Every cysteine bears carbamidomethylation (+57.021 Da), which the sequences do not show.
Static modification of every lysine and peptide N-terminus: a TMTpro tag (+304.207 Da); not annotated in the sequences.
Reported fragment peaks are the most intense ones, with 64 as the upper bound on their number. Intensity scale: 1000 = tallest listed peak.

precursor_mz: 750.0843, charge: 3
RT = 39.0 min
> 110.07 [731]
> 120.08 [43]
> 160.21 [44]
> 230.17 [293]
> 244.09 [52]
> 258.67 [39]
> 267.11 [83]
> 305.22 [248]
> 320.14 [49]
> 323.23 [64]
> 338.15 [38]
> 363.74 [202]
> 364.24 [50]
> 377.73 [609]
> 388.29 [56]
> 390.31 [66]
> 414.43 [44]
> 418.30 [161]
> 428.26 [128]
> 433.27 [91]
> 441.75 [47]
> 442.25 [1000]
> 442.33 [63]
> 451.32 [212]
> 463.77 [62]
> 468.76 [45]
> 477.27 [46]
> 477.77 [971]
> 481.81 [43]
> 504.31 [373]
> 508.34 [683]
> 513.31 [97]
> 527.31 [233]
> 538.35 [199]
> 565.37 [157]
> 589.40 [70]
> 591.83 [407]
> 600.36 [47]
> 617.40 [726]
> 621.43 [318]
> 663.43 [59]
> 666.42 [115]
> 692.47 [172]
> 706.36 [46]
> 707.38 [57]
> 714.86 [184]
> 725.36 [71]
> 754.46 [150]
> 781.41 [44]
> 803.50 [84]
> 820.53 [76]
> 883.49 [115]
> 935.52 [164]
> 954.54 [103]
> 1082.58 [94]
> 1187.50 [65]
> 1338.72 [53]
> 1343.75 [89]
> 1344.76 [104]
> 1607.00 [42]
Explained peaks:
110.07	imm H
244.09	internal DQ
267.11	internal HE
305.22	intact tag
320.14	internal HEA-H2O
338.15	internal HEA
377.73	b4^2
433.27	b1
442.25	b5^2
451.32	y1
468.76	b6-H2O^2
477.77	b6^2
504.31	b2
508.34	y2
527.31	b7^2
589.40	a3
591.83	b8^2
617.40	b3
621.43	y3
692.47	y4
714.86	b10^2
754.46	b4
803.50	y5-NH3
820.53	y5
883.49	b5
954.54	b6
Sequences that fit:
1) QALHEAVEMDQAIGK - 99%
Modifications: only the fixed ones | Theoretical neutral mass: 2247.2178 Da | Precursor mass error: +5.9 ppm | Intensity explained: 73% | Bonds covered: 13 of 14 | Precursor neutral mass: 2247.231 Da

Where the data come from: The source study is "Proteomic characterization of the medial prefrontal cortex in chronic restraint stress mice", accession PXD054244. Sample source (organism): Mus musculus. Recorded for this sample: material: medial prefrontal cortex. Digestion of the proteins employed trypsin. Instrument used: Orbitrap Fusion Lumos.